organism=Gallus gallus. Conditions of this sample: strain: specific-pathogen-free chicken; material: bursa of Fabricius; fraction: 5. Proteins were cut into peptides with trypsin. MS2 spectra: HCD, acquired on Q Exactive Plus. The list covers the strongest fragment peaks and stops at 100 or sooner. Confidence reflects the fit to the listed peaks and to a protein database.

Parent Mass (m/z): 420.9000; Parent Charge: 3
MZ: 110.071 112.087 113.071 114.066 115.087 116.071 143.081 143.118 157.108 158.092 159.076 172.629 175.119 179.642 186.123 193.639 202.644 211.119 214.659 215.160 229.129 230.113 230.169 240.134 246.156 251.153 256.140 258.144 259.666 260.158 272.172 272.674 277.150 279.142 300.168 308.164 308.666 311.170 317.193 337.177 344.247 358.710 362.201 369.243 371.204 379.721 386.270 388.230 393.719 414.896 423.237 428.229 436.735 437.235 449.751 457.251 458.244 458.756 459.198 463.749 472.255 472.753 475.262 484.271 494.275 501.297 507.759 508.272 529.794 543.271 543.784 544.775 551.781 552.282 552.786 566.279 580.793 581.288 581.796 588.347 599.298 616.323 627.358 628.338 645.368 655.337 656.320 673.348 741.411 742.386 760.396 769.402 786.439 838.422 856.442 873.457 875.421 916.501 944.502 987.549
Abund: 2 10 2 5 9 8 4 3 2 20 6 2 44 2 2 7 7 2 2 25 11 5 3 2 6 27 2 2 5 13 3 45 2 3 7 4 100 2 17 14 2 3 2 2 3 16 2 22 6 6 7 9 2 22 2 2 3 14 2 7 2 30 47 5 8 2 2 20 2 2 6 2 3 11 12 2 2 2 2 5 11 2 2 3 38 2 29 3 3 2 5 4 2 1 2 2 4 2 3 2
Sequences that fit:
- [TMT6plex]-RDDGLSAAAR, probability 99%
Modified residues: a TMT 6/10/11-plex tag on the N-terminus
Calculated monoisotopic mass: 1259.6785 Da
Precursor error: -0.3 ppm
Matched intensity: 70%
Protein match: Small EDRK-rich factor 2 (SERF2, A0A3Q2ULA2)
Residues: 27-36
Peak assignments: 308.666 [b3++], 475.262 [y5], 175.119 [y1], 645.368 [y7], 472.753 [b7++], 656.320 [b4-NH3], 251.153 [b2++], 388.230 [y4], 437.235 [b6++], 158.092 [y1-NH3], 508.272 [b8++], 317.193 [y3], 337.177 [b4++], 599.298 [b3-NH3], 229.129 [y2-NH3], 112.087 [R-NH3 immonium], 428.229 [b6-H2O++], 115.087 [internal-AA-CO], 300.168 [y3-NH3], 193.639 [b1++], 463.749 [b7-H2O++], 246.156 [y2], 159.076 [internal-SA], 414.896 [precursor-H2O+++], 393.719 [b5++], 230.113 [internal-SAA], 484.271 [b2-NH3], 588.347 [y6], 760.396 [y8], 769.402 [b5-NH3], 143.081 [internal-AA], 875.421 [y9], 944.502 [b7], 673.348 [b4], 371.204 [y4-NH3], 628.338 [y7-NH3], 230.169 [intact tag], 457.251 [y5-H2O], 655.337 [b4-H2O], 258.144 [internal-GLS], 627.358 [y7-H2O], 616.323 [b3], 240.134 [internal-GLS-H2O], 157.108 [y1-H2O], 916.501 [a7], 873.457 [b6], 742.386 [y8-H2O], 856.442 [b6-NH3], 386.270 [b1], 501.297 [b2]